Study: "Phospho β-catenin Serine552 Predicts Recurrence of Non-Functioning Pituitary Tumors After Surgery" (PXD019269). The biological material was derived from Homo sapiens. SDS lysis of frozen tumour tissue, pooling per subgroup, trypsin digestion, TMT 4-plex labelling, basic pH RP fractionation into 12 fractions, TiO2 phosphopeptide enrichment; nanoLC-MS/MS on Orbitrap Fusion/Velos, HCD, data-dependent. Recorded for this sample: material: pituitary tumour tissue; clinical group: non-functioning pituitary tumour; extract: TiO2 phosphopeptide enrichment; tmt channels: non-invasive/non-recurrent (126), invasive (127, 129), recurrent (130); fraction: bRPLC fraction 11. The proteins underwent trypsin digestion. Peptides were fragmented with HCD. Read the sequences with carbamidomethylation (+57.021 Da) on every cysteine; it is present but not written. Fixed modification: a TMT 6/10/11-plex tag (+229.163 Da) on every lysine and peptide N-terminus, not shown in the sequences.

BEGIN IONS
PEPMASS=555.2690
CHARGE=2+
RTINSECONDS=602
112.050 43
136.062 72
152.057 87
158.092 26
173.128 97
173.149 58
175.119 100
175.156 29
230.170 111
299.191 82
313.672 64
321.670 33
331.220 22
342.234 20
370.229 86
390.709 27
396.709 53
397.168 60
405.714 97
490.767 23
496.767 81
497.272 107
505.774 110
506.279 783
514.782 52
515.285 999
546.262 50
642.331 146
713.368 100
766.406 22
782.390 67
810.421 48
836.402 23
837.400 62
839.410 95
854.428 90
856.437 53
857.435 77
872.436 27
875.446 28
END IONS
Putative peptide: S(ph)APAGGGGAR
Confidence in the match: 90%
Modifications: phosphorylation on S1
Formula: C39[13C]4H74N14[15N]O17P
Backbone bonds with an ion: 3 of 9
Species: Homo sapiens
Neutral mass: 1108.523 Da
What each peak is: y1-NH3 (158.092); y1 (175.119); intact tag (230.170); y8++ (321.670); b2-H3PO4 (370.229); b1 (397.168); p-H3PO4++ (506.279); p-H2O++ (546.262); y8 (642.331); y9 (713.368); b8-H3PO4 (766.406)